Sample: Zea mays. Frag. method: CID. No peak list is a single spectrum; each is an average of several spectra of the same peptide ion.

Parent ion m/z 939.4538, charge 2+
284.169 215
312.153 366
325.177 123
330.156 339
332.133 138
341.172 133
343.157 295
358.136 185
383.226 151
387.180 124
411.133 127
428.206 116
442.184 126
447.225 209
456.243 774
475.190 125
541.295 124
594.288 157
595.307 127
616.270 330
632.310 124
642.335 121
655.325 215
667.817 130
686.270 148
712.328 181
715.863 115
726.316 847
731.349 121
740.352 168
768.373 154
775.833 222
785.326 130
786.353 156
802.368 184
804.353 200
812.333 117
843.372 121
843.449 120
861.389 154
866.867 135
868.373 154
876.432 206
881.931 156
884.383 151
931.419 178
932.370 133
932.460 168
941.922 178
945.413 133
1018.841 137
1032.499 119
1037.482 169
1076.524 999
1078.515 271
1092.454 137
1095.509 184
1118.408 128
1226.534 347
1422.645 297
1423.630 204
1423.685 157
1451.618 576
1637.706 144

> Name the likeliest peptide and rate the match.
DLNIC[Carbamidomethyl]SVPTFHFYHK (99%)

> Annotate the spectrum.
- 284.169: y2
- 343.157: b3
- 447.225: y3
- 456.243: b4
- 475.190: int(NIC[Carbamidomethyl]S)
- 594.288: y4
- 616.270: b5
- 686.270: b6-17
- 731.349: y5
- 768.373: y12^2
- 802.368: b7
- 861.389: y6-17
- 881.931: y14^2
- 1076.524: y8
- 1422.645: y11
- 1423.630: y11 iso1

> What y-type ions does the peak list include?
y2, y3, y4, y5, y8, y11, y12 and y14.

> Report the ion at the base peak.
The peak at m/z 1076.524 belongs to y8, i.e. the last 8 residues (PTFHFYHK), charge 1+.